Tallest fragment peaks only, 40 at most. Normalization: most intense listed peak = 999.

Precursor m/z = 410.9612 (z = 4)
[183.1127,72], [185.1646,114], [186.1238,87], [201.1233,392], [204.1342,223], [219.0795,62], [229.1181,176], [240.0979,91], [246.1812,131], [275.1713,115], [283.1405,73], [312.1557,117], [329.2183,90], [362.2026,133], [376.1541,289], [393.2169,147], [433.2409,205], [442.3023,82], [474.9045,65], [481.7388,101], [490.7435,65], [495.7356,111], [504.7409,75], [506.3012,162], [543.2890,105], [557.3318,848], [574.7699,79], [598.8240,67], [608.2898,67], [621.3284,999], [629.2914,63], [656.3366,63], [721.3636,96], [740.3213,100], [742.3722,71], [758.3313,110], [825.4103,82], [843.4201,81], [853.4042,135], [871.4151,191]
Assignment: TVEDLDRELHASAGK (prob. 99%)
Modified residues: none
Precursor error: -0.5 ppm
Cleavages seen: 7 of 14
Protein's organism: Chlorobaculum tepidum
Order not fixed by the main ion series: T1-V2, L5-H10, G14-K15
Ions assigned:
- y2 +GK, 204.1342
- y3 +A, 275.1713
- y4 +S, 362.2026
- y5 +A, 433.2409
- y11++, 598.8240
- y12++ +D, 656.3366
- b2 +TV, 201.1233
- y2-H2O, 186.1238
- b2-H2O, 183.1127
- b3-H2O, 312.1557

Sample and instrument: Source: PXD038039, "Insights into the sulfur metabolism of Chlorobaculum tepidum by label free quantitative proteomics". Organism(s): Chlorobaculum tepidum TLS. Sample details: material: whole cell lysate; time: 20 hours post incubation. For digestion, trypsin was used. The peptide ions were fragmented by HCD.